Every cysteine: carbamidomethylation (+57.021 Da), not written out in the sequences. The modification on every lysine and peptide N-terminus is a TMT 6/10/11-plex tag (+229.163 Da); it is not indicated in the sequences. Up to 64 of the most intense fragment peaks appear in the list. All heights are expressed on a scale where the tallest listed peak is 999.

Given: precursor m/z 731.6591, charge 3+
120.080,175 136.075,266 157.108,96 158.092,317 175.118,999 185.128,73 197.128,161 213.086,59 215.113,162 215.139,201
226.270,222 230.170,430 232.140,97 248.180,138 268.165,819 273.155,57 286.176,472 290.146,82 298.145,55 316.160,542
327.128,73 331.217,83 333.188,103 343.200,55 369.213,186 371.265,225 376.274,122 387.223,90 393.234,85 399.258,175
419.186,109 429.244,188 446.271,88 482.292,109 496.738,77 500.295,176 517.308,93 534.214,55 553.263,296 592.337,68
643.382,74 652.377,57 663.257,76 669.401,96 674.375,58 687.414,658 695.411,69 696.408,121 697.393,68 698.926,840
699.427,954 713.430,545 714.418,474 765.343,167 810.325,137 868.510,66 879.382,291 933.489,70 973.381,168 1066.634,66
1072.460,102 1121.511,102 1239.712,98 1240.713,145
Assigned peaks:
  175.12 y1 +R
  290.15 y2 +D
  419.19 y3 +E
  534.21 y4 +D
  663.26 y5 +E
  810.33 y6 +F
  973.38 y7 +Y
  1072.46 y8 +V
  393.23 b1 +Y
  553.26 b2 +C
  765.34 b4 +PD
  879.38 b5 +N
  1121.51 b7 +LE
  157.11 y1-H2O
  158.09 y1-NH3
  327.13 int(PDN)
  120.08 Imm-F
  136.08 Imm-Y
  230.17 cleaved tag
Likeliest peptide: YCPDNLEVYFEDEDR
Est. probability: 99%
PTMs: only the fixed ones
Elemental formula: C93[13C]4H138N21[15N]O34S
Mass error: -0.7 ppm
Cleavages seen: 12 of 14
Protein: Tetratricopeptide repeat protein 4 (TTC4, O95801)
Residues: 320-334
Organism: Homo sapiens
Measured neutral mass: 2191.955 Da

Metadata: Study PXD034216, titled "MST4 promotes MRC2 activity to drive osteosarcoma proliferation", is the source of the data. The sample is from Homo sapiens. Experimental condition: strain: SaOS-2; material: osteosarcoma cells; tmt mix: MST4 overexpression and empty vector control, three replicates each. enzyme=trypsin. Instrument: Orbitrap Fusion, HCD.